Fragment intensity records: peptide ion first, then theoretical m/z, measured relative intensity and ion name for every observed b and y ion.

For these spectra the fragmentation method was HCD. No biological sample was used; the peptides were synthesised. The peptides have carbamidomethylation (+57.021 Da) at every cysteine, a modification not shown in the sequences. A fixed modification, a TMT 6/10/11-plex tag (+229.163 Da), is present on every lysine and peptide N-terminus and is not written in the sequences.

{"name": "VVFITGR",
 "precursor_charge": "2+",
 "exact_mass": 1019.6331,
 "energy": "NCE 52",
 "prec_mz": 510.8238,
 "mz": [175.119,232.140,329.239,333.188,428.307,446.272,575.375,593.341,688.460,692.409],
 "abundance": [779,200,999,140,979,70,370,60,20,50],
 "ion": ["y1","y2","b1","y3","b2","y4","b3","y5","b4","y6"]}

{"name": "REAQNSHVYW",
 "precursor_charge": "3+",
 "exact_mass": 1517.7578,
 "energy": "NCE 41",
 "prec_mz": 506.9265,
 "mz": [193.639,205.097,258.161,293.679,357.708,368.160,386.271,414.730,458.246,515.314,526.775,586.351,714.410,828.453,915.485,1052.543],
 "abundance": [20,350,30,40,150,130,80,639,999,50,539,100,160,300,729,40],
 "ion": ["b1²⁺","y1","b2²⁺","b3²⁺","b4²⁺","y2","b1","b5²⁺","b6²⁺","b2","b7²⁺","b3","b4","b5","b6","b7"]}

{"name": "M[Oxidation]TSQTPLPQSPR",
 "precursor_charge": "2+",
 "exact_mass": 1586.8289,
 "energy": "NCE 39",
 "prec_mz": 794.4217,
 "mz": [175.119,272.172,359.204,377.206,584.315,794.452,895.500,1004.528,1023.558,1110.590,1211.638],
 "abundance": [118,294,118,176,411,999,176,59,59,411,176],
 "ion": ["y1","y2","y3","b1","y5","y7","y8","b7","y9","y10","y11"]}

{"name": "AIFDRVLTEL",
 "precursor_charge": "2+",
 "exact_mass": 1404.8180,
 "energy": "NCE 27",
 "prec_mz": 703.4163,
 "mz": [301.207,362.192,414.291,416.748,466.282,522.824,573.348,637.869,676.387,730.446,992.541,1044.640,1105.625],
 "abundance": [250,90,130,140,110,120,200,999,639,509,100,60,110],
 "ion": ["b1","y3","b2","b5²⁺","b6²⁺","b7²⁺","b8²⁺","b9²⁺","b4","y6","y8","b7","y9"]}

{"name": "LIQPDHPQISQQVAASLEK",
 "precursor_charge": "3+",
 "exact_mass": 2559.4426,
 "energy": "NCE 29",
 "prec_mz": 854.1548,
 "mz": [343.254,376.276,456.338,467.271,505.318,515.798,579.827,584.397,618.402,636.369,679.885,705.434,743.914,776.472,796.477,807.944,814.464,847.509,857.478,882.994,892.996,928.515,933.536,946.577,972.031,989.034,1030.588,1074.636,1158.647,1202.694,1271.731,1289.726,1402.810,1530.869,1627.922],
 "abundance": [200,400,175,350,300,75,699,425,225,450,175,549,250,575,599,549,225,999,400,25,225,125,849,475,25,50,50,275,50,225,75,375,125,25,50],
 "ion": ["b1","y1","b2","b6²⁺","y2","b7²⁺","b8²⁺","b3","y3","b9²⁺","b10²⁺","y4","b11²⁺","y5","b5","b12²⁺","y13²⁺","y6","b13²⁺","y14²⁺","b14²⁺","b15²⁺","b6","y7","b16²⁺","y16²⁺","b7","y8","b8","y9","b9","y10","y11","y12","y13"]}

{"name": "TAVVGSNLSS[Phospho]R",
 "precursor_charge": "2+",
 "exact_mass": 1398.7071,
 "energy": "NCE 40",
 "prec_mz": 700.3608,
 "mz": [175.119,331.218,402.255,501.323,600.392,657.413,744.445,858.488,971.572],
 "abundance": [529,609,789,999,509,300,260,559,280],
 "ion": ["y1","b1","b2","b3","b4","b5","b6","b7","b8"]}

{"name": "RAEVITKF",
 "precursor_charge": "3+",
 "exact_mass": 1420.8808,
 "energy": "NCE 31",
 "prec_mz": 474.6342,
 "mz": [166.086,193.639,343.213,369.242,399.755,450.279,523.344,624.392,628.908,685.419,737.476,798.503,899.551,1036.624],
 "abundance": [270,120,490,60,80,100,619,999,60,100,360,50,110,50],
 "ion": ["y1","b1²⁺","b4²⁺","y4²⁺","b5²⁺","b6²⁺","y2","y3","b7²⁺","b4","y4","b5","b6","y7"]}

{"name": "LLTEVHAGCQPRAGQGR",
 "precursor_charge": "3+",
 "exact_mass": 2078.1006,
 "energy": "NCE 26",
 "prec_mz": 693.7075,
 "mz": [175.119,232.140,343.254,371.209,417.220,435.239,456.338,461.782,488.258,497.300,525.811,543.765,557.386,579.283,605.826,647.813,669.856,686.429,697.347,741.411,761.868,785.497,796.432,812.392,868.934,953.002,1086.522,1157.559],
 "abundance": [180,20,270,40,60,20,130,999,80,140,40,60,80,100,20,120,60,440,200,20,60,400,40,240,330,180,50,100],
 "ion": ["y1","y2","b1","y7²⁺","y4","y8²⁺","b2","b6²⁺","y5","b7²⁺","b8²⁺","y10²⁺","b3","y11²⁺","b9²⁺","y12²⁺","b10²⁺","b4","y13²⁺","y7","y14²⁺","b5","b12²⁺","y15²⁺","y16²⁺","b16²⁺","y10","y11"]}

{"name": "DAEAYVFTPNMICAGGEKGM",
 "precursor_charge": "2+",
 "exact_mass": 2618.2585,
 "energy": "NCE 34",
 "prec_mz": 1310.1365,
 "mz": [345.197,416.234,545.277,564.338,616.314,693.380,747.359,750.402,779.377,807.423,878.460,1025.514,1038.491,1126.562,1151.575,1207.100,1235.611,1282.615,1337.657,1396.658,1468.698,1493.711,1581.782,1594.759,1741.813,1840.896],
 "abundance": [230,130,490,250,669,60,20,150,979,300,999,480,380,400,120,50,30,70,40,50,30,490,20,140,130,40],
 "ion": ["b1","b2","b3","y3","b4","y4","y12²⁺","y5","b5","y6","y7","b7","y8","b8","y9","b18²⁺","b19²⁺","y10","b10","y11","b11","y12","b12","y13","b13","y15"]}

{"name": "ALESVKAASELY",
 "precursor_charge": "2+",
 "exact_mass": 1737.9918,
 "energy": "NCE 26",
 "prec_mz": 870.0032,
 "mz": [295.165,301.207,414.291,543.334,543.850,579.368,614.887,630.366,658.403,722.924,729.434,779.466,1010.572,1086.692,1109.640,1157.729,1196.672,1228.767,1325.715,1438.799],
 "abundance": [20,110,80,140,130,150,270,50,170,859,70,999,60,20,20,10,70,20,40,50],
 "ion": ["y2","b1","b2","b3","b6²⁺","b7²⁺","b8²⁺","b4","b9²⁺","b10²⁺","b5","b11²⁺","y7","b6","y8","b7","y9","b8","y10","y11"]}

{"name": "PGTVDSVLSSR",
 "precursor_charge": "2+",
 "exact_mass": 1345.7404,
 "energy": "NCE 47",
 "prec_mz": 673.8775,
 "mz": [175.119,262.151,349.183,384.244,462.267,485.292,561.336,584.361,648.367,699.387,763.394,786.419,862.463,885.488,1020.532],
 "abundance": [999,210,200,210,140,410,60,170,899,969,100,529,60,130,40],
 "ion": ["y1","y2","y3","b2","y4","b3","y5","b4","y6","b5","y7","b6","y8","b7","y10"]}

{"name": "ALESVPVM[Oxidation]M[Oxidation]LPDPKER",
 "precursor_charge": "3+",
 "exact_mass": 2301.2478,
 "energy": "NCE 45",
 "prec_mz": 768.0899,
 "mz": [175.119,301.207,304.162,331.213,379.740,414.291,485.780,542.322,543.334,630.366,661.419,729.434,758.472,826.487,873.499,925.556,970.552,1083.636],
 "abundance": [290,380,40,10,929,250,60,50,569,999,10,589,959,30,10,60,100,20],
 "ion": ["y1","b1","y2","y3²⁺","y4²⁺","b2","y6²⁺","y7²⁺","b3","b4","y3","b5","y4","b6","y5","b7","y6","y7"]}

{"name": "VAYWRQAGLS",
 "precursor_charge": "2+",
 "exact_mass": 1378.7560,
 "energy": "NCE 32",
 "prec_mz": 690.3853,
 "mz": [219.134,276.155,329.239,347.193,400.276,453.263,475.251,517.293,552.811,563.339,581.322,631.352,637.864,749.418,817.432,905.519,980.495,1051.532,1104.615,1161.637],
 "abundance": [70,20,539,20,290,330,40,160,120,430,370,110,789,250,180,70,280,999,20,80],
 "ion": ["y2","y3","b1","y4","b2","b5²⁺","y5","b6²⁺","b7²⁺","b3","b8²⁺","y6","b9²⁺","b4","y7","b5","y8","y9","b7","b8"]}

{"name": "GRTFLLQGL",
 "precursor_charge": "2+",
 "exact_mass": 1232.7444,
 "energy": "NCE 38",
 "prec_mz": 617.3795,
 "mz": [132.102,189.123,287.192,317.182,346.208,402.750,430.266,443.293,459.292,523.321,544.340,551.832,690.419,691.409,804.493,917.577,947.567,1045.636,1102.657],
 "abundance": [200,170,20,110,130,340,30,50,440,999,20,380,10,70,230,220,20,60,20],
 "ion": ["y1","y2","b1","y3","b4²⁺","b5²⁺","y4","b2","b6²⁺","b7²⁺","b3","b8²⁺","y6","b4","b5","b6","y8","b7","b8"]}